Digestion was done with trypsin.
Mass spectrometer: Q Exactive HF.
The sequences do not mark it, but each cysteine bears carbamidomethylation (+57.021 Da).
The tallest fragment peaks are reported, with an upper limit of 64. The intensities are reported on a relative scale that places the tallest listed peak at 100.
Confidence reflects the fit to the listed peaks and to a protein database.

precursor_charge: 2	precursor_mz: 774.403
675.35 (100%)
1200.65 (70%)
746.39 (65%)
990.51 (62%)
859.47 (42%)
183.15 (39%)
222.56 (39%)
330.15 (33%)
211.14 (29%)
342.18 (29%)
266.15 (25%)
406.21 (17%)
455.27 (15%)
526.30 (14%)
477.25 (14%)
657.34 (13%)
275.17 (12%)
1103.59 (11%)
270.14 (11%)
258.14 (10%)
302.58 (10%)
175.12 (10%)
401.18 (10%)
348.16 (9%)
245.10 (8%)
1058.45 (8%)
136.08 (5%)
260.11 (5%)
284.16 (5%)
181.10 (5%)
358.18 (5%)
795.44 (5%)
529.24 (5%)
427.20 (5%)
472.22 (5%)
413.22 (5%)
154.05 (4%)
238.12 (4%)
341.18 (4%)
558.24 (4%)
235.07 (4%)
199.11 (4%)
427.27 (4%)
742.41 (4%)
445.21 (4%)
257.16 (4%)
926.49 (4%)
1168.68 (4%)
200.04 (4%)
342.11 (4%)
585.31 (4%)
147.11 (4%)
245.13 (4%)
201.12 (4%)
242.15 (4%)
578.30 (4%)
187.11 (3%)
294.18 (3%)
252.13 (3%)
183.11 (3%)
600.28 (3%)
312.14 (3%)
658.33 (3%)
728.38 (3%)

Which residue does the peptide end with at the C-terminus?
Lysine [K].

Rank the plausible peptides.
ISM[Oxidation]PIMIAPTAMQK (firm)

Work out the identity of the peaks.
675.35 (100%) y6
1200.65 (70%) y11
746.39 (65%) y7
990.51 (62%) y9
859.47 (42%) y8
183.15 (39%) int. PI-CO
222.56 (39%) unassigned
330.15 (33%) b3-H2O
211.14 (29%) int. PI
342.18 (29%) int. PIM
266.15 (25%) unassigned
406.21 (17%) y3
455.27 (15%) int. PIMI
526.30 (14%) int. PIMIA
477.25 (14%) y4
657.34 (13%) y6-H2O
275.17 (12%) y2
1103.59 (11%) y10
270.14 (11%) int. APT
258.14 (10%) y2-NH3
302.58 (10%) unassigned
175.12 (10%) unassigned
401.18 (10%) int. PTAM
348.16 (9%) b3
245.10 (8%) int. M[Oxidation]P
1058.45 (8%) unassigned
136.08 (5%) unassigned
260.11 (5%) int. MQ
284.16 (5%) b3-CH4SO
181.10 (5%) int. PT-H2O
358.18 (5%) int. M[Oxidation]PI
795.44 (5%) unassigned
529.24 (5%) int. PTAMQ
427.20 (5%) b4-H2O
472.22 (5%) unassigned
413.22 (5%) int. MIAP
154.05 (4%) unassigned
238.12 (4%) unassigned
341.18 (4%) int. APTA
558.24 (4%) unassigned
235.07 (4%) int. SM[Oxidation]
199.11 (4%) int. PT
427.27 (4%) unassigned
742.41 (4%) parent-CH4SO++
445.21 (4%) b4
257.16 (4%) y2-H2O
926.49 (4%) unassigned
1168.68 (4%) unassigned
200.04 (4%) unassigned
342.11 (4%) unassigned
585.31 (4%) unassigned
147.11 (4%) y1
245.13 (4%) int. IM
201.12 (4%) b2
242.15 (4%) unassigned
578.30 (4%) y5
187.11 (3%) unassigned
294.18 (3%) unassigned
252.13 (3%) int. APT-H2O
183.11 (3%) b2-H2O
600.28 (3%) unassigned
312.14 (3%) unassigned
658.33 (3%) y6-NH3
728.38 (3%) y7-H2O

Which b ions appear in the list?
b2, b3 and b4.